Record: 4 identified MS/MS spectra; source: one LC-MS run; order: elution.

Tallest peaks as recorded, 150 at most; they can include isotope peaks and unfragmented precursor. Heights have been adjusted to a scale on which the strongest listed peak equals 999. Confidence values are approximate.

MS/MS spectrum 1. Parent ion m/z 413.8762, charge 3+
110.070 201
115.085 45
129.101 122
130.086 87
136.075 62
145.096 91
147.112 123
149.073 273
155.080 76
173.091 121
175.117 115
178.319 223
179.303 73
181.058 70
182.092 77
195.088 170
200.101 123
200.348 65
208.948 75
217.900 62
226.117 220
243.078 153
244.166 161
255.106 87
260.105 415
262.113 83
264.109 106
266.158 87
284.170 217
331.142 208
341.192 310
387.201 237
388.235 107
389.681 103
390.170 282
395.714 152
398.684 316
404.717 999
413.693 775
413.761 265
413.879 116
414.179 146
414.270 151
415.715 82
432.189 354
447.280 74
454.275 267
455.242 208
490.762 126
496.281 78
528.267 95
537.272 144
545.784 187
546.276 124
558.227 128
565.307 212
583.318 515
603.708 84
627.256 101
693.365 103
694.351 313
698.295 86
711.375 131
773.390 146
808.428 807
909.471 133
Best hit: MQATPQELGHK (prob. 99%)
Ions assigned: y1 147.112; y2 284.170; y3 341.192; y4 454.275; y5 583.318; y6 711.375; y7 808.428; y7^2+ 404.717; y8 909.471; y8^2+ 455.242; y9^2+ 490.762; b2 260.105; b3 331.142; b4 432.189; y1-H2O 129.101; y1-NH3 130.086; y2-H2O 266.158; y5-H2O 565.307; y6-H2O 693.365; y6-NH3 694.351; y7-H2O^2+ 395.714; y10-H2O^2+ 545.784; y10-NH3^2+ 546.276; b2-NH3 243.078; internal-AT-CO 145.096; internal-AT-H2O 155.080; internal-AT 173.091; internal-GH 195.088; internal-QA 200.101; internal-PQ 226.117; imm H 110.070

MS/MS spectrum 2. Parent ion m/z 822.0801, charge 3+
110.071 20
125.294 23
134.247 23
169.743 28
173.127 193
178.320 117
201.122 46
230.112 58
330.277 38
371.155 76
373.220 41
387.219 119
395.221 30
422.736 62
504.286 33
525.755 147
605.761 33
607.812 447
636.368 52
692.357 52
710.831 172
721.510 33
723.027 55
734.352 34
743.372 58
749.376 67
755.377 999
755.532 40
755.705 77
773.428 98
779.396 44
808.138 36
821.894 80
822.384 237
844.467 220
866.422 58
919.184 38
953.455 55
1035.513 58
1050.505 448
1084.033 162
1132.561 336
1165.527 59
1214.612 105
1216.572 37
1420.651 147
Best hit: SIPPSIQIHAPSADPSSSTSQTQK (prob. 90%)
Ions assigned: y6 692.357; y7 779.396; y8 866.422; y9 953.455; y10 1050.505; y10^2+ 525.755; y11 1165.527; y14 1420.651; y14^2+ 710.831; y20^2+ 1035.513; y21^2+ 1084.033; y21^3+ 723.027; y22^2+ 1132.561; y22^3+ 755.377; b2 201.122; a2 173.127; internal-QT 230.112; internal-PSAD 371.155; internal-PPSIQI 636.368; imm H 110.071; y22^3+ 13C 755.705

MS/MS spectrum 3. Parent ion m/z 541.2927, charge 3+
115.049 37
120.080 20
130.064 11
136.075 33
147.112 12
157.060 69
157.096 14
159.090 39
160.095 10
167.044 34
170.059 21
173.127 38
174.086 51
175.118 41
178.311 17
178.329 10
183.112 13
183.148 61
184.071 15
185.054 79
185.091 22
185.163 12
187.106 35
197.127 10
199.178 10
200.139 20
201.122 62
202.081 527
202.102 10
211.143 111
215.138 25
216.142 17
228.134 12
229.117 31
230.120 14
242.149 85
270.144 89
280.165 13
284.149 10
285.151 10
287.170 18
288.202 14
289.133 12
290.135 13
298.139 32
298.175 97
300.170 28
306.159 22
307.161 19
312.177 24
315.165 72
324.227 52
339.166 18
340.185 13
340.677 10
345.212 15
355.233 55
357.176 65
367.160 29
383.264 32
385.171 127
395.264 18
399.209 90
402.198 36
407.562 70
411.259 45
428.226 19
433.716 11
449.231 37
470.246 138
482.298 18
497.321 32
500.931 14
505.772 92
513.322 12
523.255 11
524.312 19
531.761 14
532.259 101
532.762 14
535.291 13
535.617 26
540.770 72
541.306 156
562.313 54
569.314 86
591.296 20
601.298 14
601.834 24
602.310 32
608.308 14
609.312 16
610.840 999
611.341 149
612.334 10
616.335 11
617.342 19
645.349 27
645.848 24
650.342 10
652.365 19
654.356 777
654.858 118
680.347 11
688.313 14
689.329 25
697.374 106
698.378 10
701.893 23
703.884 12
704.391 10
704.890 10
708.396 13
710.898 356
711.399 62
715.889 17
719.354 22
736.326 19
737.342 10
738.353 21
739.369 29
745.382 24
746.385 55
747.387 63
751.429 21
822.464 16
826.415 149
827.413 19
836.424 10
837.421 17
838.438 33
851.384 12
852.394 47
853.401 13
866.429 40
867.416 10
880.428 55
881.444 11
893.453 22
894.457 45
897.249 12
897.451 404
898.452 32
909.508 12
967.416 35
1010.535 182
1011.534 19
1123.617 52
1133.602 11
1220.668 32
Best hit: SNISPLIAEQVASHR (prob. 99%)
Ions assigned: y1 175.118; y2 312.177; y3 399.209; y4 470.246; y5 569.314; y6 697.374; y7 826.415; y8 897.451; y8^2+ 449.231; y9 1010.535; y9^2+ 505.772; y10 1123.617; y10^2+ 562.313; y11 1220.668; y11^2+ 610.840; y12^2+ 654.356; y13^2+ 710.898; b2 202.081; b3 315.165; b4 402.198; b6 612.334; y6-NH3 680.347; y6-H2O^2+ 340.185; y6-NH3^2+ 340.677; y8-NH3 880.428; y11-H2O^2+ 601.834; y12-H2O^2+ 645.349; y13-H2O^2+ 701.893; b2-H2O 184.071; b2-NH3 185.054; b3-NH3 298.139; b4-NH3 385.171; b7-NH3 708.396; a2 174.086; a3 287.170; precursor-H2O^3+ 535.291; precursor-NH3^3+ 535.617; internal-SP-CO 157.096; internal-IS-CO 173.127; internal-IS-H2O 183.112; internal-PL-CO 183.148; internal-SP 185.091; internal-NI-CO 200.139; internal-IS 201.122; internal-PL 211.143; internal-NI 228.134; internal-ISP-H2O 280.165; internal-ISP 298.175; internal-PLI 324.227; internal-EQV-H2O 339.166; internal-EQV 357.176; internal-PLIA 395.264; internal-ISPL 411.259; internal-PLIAEQ 652.365; y11^2+ 13C 611.341; y12-H2O^2+ 13C 645.848; y12^2+ 13C 654.858; y6 13C 698.378; y13^2+ 13C 711.399; y7 13C 827.413; y8 13C 898.452; y9 13C 1011.534

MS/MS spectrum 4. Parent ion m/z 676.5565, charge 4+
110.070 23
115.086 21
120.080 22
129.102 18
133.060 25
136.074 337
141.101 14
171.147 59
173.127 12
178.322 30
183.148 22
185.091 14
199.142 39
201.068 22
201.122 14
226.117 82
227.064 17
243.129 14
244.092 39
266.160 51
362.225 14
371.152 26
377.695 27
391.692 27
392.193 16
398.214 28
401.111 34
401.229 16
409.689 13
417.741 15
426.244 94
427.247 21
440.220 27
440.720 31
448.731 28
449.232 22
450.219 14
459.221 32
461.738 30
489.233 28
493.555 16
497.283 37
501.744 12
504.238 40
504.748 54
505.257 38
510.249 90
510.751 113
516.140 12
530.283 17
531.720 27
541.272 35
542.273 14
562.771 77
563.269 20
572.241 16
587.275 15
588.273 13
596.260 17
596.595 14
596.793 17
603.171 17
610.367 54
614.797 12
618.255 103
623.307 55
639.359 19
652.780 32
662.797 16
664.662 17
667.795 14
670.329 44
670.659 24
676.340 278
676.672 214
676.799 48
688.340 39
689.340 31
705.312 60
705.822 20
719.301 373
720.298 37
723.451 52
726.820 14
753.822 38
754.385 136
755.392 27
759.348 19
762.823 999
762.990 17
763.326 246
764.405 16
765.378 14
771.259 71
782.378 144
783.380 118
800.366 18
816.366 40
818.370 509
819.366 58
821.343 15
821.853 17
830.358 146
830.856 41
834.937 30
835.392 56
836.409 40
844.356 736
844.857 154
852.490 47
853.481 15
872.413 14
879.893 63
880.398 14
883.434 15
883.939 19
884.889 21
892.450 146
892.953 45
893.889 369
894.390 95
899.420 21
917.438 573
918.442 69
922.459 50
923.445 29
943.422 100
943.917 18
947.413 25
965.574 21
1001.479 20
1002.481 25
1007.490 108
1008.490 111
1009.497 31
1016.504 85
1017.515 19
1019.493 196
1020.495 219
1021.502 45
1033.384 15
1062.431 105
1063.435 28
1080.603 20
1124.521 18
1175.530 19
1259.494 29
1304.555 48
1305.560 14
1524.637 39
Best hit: HKPIYDPASDC(+125.05)GDYVVVTNC(+125.05)EK (prob. 99%)
Ions assigned: y4 618.255; y5 719.301; y6 818.370; y6^2+ 409.689; y7 917.438; y7^2+ 459.221; y8 1016.504; b2 266.160; b5 639.359; b6 754.385; b6^2+ 377.695; b8^2+ 461.738; b9^2+ 505.257; b10^2+ 562.771; b12^2+ 705.312; b13 1524.637; b13^2+ 762.823; b14^2+ 844.356; b15^2+ 893.889; b15^3+ 596.260; b16^2+ 943.422; y1-H2O 129.102; y7-H2O 899.420; y7-H2O^2+ 450.219; b11-H2O^2+ 667.795; b13-H2O^2+ 753.822; b15-H2O^2+ 884.889; internal-VV-CO 171.147; internal-VT-CO 173.127; internal-VV 199.142; internal-VT 201.122; internal-DPAS 371.152; internal-DC(+125.05)G 401.111; internal-PIYD 489.233; internal-DC(+125.05)GD 516.140; imm H 110.070; imm Y 136.074; b10^2+ 13C 563.269; b15^3+ 13C 596.595; b6 13C 755.392; b13^2+ 13C 763.326; y6 13C 819.366; b14^2+ 13C 844.857; b15^2+ 13C 894.390; y7 13C 918.442; b16^2+ 13C 943.917; y8 13C 1017.515
Probably co-isolated: DQDGRPIPQPSFFDGPPR, charge 3, m/z 676.00; its peaks: b2 244.092; y4 426.244; y5 541.272; b5 572.241; y6 688.340; b7 782.378; b9 1007.490; y9 1019.493

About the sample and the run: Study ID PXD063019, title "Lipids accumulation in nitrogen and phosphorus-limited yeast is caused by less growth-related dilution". The study's record names Yarrowia lipolytica and Rhodotorula toruloides. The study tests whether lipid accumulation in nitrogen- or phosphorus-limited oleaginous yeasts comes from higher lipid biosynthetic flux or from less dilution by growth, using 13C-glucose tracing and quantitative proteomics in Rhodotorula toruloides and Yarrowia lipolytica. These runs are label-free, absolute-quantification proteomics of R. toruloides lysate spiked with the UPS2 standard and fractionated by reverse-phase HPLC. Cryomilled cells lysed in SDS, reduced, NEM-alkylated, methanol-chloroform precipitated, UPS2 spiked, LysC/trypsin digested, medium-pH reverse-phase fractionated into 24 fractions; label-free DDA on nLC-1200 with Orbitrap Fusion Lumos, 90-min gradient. Sample details: strain: IFO0880; material: cells; method: label-free data-dependent acquisition, Orbitrap Fusion Lumos. The protease here was trypsin. MS2 fragmentation method: HCD.